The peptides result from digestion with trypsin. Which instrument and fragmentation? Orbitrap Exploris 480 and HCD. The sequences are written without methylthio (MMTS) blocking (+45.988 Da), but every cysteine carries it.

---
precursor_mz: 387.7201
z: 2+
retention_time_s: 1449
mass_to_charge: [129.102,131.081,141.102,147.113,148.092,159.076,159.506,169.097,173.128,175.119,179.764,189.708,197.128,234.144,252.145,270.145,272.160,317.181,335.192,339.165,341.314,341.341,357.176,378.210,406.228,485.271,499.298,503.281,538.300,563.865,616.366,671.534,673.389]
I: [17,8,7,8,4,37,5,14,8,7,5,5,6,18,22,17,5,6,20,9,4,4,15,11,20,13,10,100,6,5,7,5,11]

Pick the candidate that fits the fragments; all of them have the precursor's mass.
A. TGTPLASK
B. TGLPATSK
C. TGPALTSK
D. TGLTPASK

B fits best. Matched fragment ions of the b and y series: 6 for A, 10 for B, 6 for C and 8 for D.

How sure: secure
Ion assignments:
- 503.281: y5
- 159.076: b2
- 252.145: y5++
- 335.192: y3
- 406.228: y4
- 234.144: y2
- 270.145: internal PAT
- 129.102: y1-H2O
- 357.176: internal PATS
- 169.097: internal PA
- 485.271: y5-H2O
- 673.389: y7
- 131.081: a2
- 147.113: y1
- 141.102: internal PA-CO
- 616.366: y6
- 317.181: y3-H2O
- 272.160: b3